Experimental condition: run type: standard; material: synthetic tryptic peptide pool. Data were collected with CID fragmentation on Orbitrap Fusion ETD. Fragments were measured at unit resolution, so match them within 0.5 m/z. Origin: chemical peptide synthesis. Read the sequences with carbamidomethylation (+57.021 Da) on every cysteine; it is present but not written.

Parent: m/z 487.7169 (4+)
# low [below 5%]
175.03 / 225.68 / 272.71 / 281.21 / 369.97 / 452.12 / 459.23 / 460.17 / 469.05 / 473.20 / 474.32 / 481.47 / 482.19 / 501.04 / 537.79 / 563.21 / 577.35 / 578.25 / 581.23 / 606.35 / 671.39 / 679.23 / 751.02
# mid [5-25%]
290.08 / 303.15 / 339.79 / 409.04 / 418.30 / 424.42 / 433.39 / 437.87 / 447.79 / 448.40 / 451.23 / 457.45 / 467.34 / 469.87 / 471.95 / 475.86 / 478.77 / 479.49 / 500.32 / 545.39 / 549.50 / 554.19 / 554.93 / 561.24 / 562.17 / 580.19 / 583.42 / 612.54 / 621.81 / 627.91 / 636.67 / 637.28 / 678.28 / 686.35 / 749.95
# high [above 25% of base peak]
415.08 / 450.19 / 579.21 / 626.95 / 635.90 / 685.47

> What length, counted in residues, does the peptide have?
15 amino acid residues.

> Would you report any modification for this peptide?
Yes, namely oxidation on M13.

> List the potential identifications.
TNIHEHCQSYVEM[Oxidation]QR
Assignment confidence: 99%
Competing matches: nothing close

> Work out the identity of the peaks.
| m/z | ion |
|---|---|
| 175.03 | y1 |
| 303.15 | y2 |
| 450.19 | y3 |
| 579.21 | y4 |
| 678.28 | y5 |
| 339.79 | y5++ |
| 554.19 | b9++ |
| 635.90 | b10++ |
| 424.42 | b10+++ |
| 685.47 | b11++ |
| 457.45 | b11+++ |
| 749.95 | b12++ |
| 549.50 | b13+++ |
| 561.24 | y4-H2O |
| 437.87 | b7-H2O++ |
| 626.95 | b10-H2O++ |
| 451.23 | y3 iso1 |
| 580.19 | y4 iso1 |
| 679.23 | y5 iso1 |

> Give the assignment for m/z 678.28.
The peak at m/z 678.28 comes from y5, that is, the last 5 residues (VEMQR), charge 1+.